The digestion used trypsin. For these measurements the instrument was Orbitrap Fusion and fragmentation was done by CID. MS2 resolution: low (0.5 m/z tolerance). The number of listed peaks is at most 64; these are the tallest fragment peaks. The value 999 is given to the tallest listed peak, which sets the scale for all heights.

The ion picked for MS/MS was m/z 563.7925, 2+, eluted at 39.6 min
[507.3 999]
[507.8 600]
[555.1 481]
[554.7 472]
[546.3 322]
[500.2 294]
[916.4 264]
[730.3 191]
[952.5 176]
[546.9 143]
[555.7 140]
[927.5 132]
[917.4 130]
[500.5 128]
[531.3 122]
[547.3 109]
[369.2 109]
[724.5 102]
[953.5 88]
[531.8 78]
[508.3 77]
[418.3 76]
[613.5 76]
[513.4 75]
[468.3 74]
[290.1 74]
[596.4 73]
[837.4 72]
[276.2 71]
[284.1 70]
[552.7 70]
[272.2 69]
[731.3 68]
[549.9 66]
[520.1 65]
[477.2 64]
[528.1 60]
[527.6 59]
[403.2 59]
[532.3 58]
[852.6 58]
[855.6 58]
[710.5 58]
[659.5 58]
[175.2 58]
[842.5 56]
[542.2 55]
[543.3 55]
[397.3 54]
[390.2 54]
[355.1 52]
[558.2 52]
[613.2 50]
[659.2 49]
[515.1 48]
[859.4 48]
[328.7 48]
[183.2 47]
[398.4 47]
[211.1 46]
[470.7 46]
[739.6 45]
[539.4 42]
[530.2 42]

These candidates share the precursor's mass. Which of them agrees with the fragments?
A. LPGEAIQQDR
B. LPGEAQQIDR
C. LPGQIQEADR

Final answer: B, LPGEAQQIDR. Matched b and y ions stand at 14 for A, 16 for B and 9 for C.

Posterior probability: 99%
Peak identities: 175.2 [y1], 183.2 [a2], 211.1 [b2], 272.2 [y2-H2O], 290.1 [y2], 369.2 [a4], 397.3 [b4], 403.2 [y3], 468.3 [b5], 507.3 [y9^2], 513.4 [y4-H2O], 531.3 [y4], 555.1 [prec-H2O^2], 596.4 [b6], 724.5 [b7], 730.3 [y6], 731.3 [y6+i], 837.4 [b8], 842.5 [y7-NH3], 859.4 [y7], 916.4 [y8], 917.4 [y8+i], 952.5 [b9], 953.5 [b9+i]